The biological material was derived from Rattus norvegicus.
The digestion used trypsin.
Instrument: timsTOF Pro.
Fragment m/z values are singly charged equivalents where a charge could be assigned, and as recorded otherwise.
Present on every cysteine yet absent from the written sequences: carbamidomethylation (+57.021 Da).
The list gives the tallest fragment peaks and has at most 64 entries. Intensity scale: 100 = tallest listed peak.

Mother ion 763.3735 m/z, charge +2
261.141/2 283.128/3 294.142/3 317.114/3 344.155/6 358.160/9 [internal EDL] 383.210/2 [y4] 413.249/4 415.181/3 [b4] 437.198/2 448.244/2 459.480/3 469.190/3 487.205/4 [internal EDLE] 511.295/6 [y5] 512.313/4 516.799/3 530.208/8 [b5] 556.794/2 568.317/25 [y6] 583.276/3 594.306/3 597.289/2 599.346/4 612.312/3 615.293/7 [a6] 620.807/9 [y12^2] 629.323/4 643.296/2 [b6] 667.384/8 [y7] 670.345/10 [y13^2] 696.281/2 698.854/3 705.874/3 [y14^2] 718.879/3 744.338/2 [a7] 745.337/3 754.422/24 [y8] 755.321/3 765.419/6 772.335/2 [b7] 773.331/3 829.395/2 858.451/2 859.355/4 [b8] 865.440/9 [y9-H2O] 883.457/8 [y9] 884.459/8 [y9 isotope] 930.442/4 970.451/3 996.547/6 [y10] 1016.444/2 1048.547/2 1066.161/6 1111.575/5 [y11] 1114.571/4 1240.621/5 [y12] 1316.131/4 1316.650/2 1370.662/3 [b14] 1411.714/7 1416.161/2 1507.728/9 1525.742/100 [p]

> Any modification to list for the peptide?
Negative.

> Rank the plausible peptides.
DAVEDLESVGKGAVH - near certain